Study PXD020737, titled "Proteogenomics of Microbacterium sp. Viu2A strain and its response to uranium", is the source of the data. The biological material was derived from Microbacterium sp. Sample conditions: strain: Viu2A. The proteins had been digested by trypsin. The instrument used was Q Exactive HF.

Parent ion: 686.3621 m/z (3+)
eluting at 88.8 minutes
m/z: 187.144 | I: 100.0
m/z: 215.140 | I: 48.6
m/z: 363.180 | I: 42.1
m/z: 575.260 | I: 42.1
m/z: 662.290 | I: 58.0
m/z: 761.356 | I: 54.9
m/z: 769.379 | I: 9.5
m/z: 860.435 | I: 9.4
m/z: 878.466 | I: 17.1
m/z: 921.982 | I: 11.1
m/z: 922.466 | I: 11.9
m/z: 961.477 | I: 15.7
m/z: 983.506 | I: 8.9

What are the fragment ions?
y3 +MGR: 363.180
y5 +PD: 575.260
y6 +S: 662.290
y7 +V: 761.356
y8 +V: 860.435
y9 +T: 961.477
y16++: 878.466
y17++ +S: 921.982
b2 +TL: 215.140
b9: 983.506
a2: 187.144

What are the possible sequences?
TLSPADREILTVVSPDMGR
Match probability: 99%
Alternative assignments: -

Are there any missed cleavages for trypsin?
The missed-cleavage count is 1, with no cut after R7.

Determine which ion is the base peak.
m/z 187.144 is assigned as a2, that is, the first 2 residues (TL), charge 1+, minus CO.